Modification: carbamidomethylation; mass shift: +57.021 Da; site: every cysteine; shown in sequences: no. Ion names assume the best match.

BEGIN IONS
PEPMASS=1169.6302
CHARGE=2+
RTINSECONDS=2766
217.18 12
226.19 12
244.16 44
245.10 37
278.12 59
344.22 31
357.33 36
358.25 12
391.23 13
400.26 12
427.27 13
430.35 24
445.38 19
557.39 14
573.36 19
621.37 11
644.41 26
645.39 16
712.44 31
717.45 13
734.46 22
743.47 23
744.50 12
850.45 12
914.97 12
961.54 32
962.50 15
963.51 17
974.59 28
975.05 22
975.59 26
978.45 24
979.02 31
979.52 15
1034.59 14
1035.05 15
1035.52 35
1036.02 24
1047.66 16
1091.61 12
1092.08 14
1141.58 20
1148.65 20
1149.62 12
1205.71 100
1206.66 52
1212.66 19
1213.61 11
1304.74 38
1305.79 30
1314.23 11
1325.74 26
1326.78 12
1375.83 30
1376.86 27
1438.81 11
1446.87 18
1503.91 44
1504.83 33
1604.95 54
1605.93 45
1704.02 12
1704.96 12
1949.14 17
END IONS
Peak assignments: y2 244.16; y3 357.33; y5 557.39; y10 1047.66; y11 1148.65; y12 1205.71; y13 1304.74; y14 1375.83; y15 1446.87; y16 1503.91; y17 1604.95; y18 1704.02; y20++ 974.59; b2 278.12; b3 391.23; b6 734.46; b9 963.51; b10 1034.59; y2-H2O 226.19; y16-H2O++ 743.47; b6-NH3 717.45; y3 13C 358.25; y11 13C 1149.62; y12 13C 1206.66; y13 13C 1305.79; y14 13C 1376.86; y16 13C 1504.83; y17 13C 1605.93; y18 13C 1704.96
Putative peptide: YNIPFVTGAAVGTSGQAFTVLPK
Certainty: high
Molecular formula: C109H168N26O31; Calculated monoisotopic mass: 2337.2369 Da; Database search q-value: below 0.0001; Source protein: UBA/THIF-type NAD/FAD binding protein (Nmar_1548, A9A4Z0); Protein positions: 237-259; Taxon: Nitrosopumilus maritimus; Neutral mass: 2337.246 Da

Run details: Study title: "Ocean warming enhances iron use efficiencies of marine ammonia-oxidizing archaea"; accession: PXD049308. Taxonomy: Nitrosopumilus maritimus SCM1. Protease used: trypsin. MS instrument: Orbitrap Fusion. Fragment masses are of low resolution, good to about 0.5 m/z.